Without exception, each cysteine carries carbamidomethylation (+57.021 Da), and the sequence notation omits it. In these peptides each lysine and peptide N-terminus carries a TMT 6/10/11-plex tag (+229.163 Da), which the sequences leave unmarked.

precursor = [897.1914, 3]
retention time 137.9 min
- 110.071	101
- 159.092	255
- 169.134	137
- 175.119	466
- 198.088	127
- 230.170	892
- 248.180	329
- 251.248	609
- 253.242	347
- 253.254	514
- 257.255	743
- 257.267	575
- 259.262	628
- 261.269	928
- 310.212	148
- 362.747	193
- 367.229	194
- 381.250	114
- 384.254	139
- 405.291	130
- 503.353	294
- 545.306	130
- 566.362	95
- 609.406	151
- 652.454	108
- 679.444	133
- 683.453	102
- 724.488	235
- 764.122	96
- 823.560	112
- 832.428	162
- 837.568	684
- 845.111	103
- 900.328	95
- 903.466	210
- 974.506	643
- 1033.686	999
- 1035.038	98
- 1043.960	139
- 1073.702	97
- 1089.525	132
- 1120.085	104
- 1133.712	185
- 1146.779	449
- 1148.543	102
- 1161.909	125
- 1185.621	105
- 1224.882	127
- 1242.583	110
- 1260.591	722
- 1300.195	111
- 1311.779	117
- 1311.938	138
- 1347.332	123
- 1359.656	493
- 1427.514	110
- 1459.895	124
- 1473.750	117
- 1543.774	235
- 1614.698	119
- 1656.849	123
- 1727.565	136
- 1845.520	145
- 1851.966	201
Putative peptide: HKIPVIALVGNDAAWTQIER
Match probability: 0.99
Competing matches: none
Modified residues: only the fixed ones
Monoisotopic mass: 2688.5481 Da
Share of listed intensity explained: 47%
Bonds covered: 14 of 19
Source protein: 2-hydroxyacyl-CoA lyase 2 (MGAL_10B059971, A0A8B6GU83)
Location: 401-420
Organism: Mytilus galloprovincialis
Residues whose order the peaks leave open: P4-V5, G10-N11, W15-T16, Q17-E19
Explained peaks: 175.119: y1; 545.306: y4; 832.428: y6; 903.466: y7; 974.506: y8; 1089.525: y9; 1260.591: y11; 1359.656: y12; 1543.774: y14; 1656.849: y15; 367.229: b1; 724.488: b2; 362.747: b2^2; 837.568: b3; 1033.686: b5; 1146.779: b6; 609.406: b7^2; 1242.583: y11-H2O; 310.212: internal IPV; 381.250: internal PVIA; 110.071: imm(H); 159.092: imm(W); 230.170: cleaved tag

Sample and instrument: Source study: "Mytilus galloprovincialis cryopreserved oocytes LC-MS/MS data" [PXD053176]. Taxon: Mytilus galloprovincialis. The proteins underwent trypsin digestion. MS/MS acquired on LTQ Orbitrap Elite.